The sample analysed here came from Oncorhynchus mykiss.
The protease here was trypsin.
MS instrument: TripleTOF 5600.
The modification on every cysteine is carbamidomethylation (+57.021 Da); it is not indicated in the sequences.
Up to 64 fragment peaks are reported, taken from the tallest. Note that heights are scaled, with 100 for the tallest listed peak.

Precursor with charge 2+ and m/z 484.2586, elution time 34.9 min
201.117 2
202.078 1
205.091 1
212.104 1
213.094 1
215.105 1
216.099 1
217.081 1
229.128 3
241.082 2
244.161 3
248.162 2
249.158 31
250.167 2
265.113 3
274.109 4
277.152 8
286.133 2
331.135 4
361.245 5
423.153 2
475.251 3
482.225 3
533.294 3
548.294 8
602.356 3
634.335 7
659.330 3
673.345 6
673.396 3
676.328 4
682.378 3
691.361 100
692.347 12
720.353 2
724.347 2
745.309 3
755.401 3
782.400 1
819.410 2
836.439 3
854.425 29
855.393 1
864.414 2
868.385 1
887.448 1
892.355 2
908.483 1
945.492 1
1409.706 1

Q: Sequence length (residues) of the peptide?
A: Residue count: 9.

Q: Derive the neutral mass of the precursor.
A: 966.503 Da, i.e. (m/z − 1.00728) × 2.

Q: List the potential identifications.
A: {"LYGTGDLTK": "99%"}

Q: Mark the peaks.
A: 216.099 = internal-GTG, 248.162 = y2, 249.158 = a2, 277.152 = b2, 361.245 = y3, 475.251 = p-H2O²⁺, 533.294 = y5, 634.335 = y6, 673.345 = y7-H2O, 691.361 = y7, 720.353 = b7, 854.425 = y8